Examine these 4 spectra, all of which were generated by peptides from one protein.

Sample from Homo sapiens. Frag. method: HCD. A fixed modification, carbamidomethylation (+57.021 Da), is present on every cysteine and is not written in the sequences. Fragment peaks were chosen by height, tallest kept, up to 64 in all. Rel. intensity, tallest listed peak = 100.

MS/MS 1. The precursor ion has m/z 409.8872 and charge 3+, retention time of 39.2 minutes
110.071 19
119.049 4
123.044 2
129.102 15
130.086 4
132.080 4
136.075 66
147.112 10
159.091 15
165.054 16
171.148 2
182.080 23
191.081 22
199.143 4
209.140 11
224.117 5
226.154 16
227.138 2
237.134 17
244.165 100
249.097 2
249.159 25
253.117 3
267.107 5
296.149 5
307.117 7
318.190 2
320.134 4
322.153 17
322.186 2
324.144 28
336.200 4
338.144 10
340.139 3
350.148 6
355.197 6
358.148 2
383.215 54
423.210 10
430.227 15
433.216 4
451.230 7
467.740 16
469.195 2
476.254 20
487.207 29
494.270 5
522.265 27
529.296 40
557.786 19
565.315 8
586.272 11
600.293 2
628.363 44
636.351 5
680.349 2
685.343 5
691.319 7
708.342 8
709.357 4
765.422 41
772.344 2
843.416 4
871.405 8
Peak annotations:
y1+ +K 147.112
y2+ +P 244.165
y4+ +GE 430.227
y5+ +V 529.296
y6+ +V 628.363
y7+ +H 765.422
y7++ 383.215
y8++ +W 476.254
y9++ +Y 557.786
b4+ 600.293
y1-H2O+ 129.102
y1-NH3+ 130.086
y2-H2O+ 226.154
y2-NH3+ 227.138
y3-H2O+ 355.197
y8-NH3++ 467.740
a2+ 249.159
internal VV-CO 171.148
internal VV 199.143
internal HV-CO 209.140
internal HV 237.134
internal WH-CO 296.149
internal YW-CO 322.153
internal WH 324.144
internal HVV 336.200
internal YW 350.148
internal WHV 423.210
internal YWH 487.207
internal YWHV 586.272
Imm-H 110.071
Imm-Y 136.075
Imm-W 159.091
Likeliest peptide: IYWHVVGEPK [high, 99%]

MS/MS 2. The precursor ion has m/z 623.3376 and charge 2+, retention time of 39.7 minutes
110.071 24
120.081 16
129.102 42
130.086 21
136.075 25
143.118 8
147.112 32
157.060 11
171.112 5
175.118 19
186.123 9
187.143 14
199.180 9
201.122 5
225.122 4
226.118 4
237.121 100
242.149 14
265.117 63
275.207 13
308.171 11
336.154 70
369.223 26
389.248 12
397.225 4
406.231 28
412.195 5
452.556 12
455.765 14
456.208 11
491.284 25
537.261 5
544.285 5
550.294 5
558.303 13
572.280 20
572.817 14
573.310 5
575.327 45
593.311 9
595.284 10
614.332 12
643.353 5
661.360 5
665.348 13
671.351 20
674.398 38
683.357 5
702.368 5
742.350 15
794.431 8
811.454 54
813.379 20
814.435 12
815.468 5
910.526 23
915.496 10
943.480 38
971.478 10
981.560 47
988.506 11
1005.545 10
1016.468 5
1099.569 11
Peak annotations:
y1+ +K 147.112
y2+ +K 275.207
y3+ +N 389.248
y4+ +W 575.327
y5+ +V 674.398
y6+ +H 811.454
y6++ 406.231
y7+ +V 910.526
y7++ 455.765
y8+ +A 981.560
y8++ 491.284
y9++ +Y 572.817
b2+ +TY 265.117
b3+ +A 336.154
b5+ +VH 572.280
b6+ +V 671.351
b8+ +WN 971.478
b9+ +K 1099.569
y1-H2O+ 129.102
y1-NH3+ 130.086
y4-NH3+ 558.303
y6-NH3+ 794.431
a2+ 237.121
a5+ 544.285
a6+ 643.353
a8+ 943.480
p-H2O++ 614.332
internal AV-CO 143.118
internal AV 171.112
internal AVH 308.171
Imm-H 110.071
Imm-Y 136.075
Likeliest peptide: TYAVHVWNKK [high, 99%]

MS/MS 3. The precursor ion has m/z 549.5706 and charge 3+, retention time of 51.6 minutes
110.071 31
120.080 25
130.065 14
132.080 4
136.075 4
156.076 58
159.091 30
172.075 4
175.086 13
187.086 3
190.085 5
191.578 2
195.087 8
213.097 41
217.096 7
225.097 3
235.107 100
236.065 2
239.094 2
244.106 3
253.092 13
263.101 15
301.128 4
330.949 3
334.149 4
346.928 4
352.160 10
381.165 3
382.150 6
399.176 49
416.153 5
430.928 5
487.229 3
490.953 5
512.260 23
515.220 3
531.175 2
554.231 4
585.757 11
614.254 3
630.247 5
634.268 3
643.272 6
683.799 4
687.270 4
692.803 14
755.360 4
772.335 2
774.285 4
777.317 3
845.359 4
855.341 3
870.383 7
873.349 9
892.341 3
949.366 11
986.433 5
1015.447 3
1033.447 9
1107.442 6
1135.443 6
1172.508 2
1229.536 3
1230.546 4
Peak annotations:
y1+ +H 156.076
y2+ +G 213.097
y3+ +W 399.176
y4+ +I 512.260
y6+ +GW 755.360
y7+ +N(deam) 870.383
y8+ +Y 1033.447
y9++ +H 585.757
y10++ +D 643.272
y11++ +V 692.803
b2+ +DF 263.101
b5+ +VDH 614.254
b6+ +Y 777.317
b7+ +N(deam) 892.341
b8+ +G 949.366
b9+ +W 1135.443
y2-H2O+ 195.087
y3-H2O+ 381.165
y10-H2O++ 634.268
y11-H2O++ 683.799
a2+ 235.107
a9+ 1107.442
internal DH-CO 225.097
internal GW 244.106
internal DH 253.092
internal HY 301.128
internal VDH 352.160
internal DHY 416.153
internal VDHY 515.220
Imm-H 110.071
Imm-F 120.080
Imm-Y 136.075
Imm-W 159.091
Likeliest peptide: DFVDHYN(deam)GWIWGH [high, 99%]

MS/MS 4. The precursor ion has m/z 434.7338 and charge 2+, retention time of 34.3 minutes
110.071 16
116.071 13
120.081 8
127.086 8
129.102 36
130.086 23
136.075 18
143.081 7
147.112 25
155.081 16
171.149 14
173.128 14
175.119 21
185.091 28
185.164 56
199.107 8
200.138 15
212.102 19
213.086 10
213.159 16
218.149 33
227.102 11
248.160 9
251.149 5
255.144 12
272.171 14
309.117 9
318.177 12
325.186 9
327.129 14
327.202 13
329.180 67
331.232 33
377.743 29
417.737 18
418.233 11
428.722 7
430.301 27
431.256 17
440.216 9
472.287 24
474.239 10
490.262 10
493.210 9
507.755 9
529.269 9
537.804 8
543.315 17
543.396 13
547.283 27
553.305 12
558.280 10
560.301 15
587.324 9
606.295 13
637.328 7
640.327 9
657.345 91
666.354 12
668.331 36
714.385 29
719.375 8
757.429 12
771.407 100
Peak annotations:
y1+ +R 175.119
y2+ +P 272.171
y4+ +SL 472.287
y5+ +A 543.315
y7+ +GN 714.385
y8+ +G 771.407
b2+ +PG 155.081
b3+ +G 212.102
y2-NH3+ 255.144
b4-NH3+ 309.117
a2+ 127.086
Likeliest peptide: PGGNASLPR [high, 99%]

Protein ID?
Lactosylceramide 4-alpha-galactosyltransferase (A4GALT, Q9NPC4).

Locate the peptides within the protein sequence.
IYWHVVGEPK (38-47), PGGNASLPR (118-126), DFVDHYNGWIWGH (236-248), TYAVHVWNKK (311-320).

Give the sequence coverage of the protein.
They cover 12% of the protein, 42 of its 353 residues.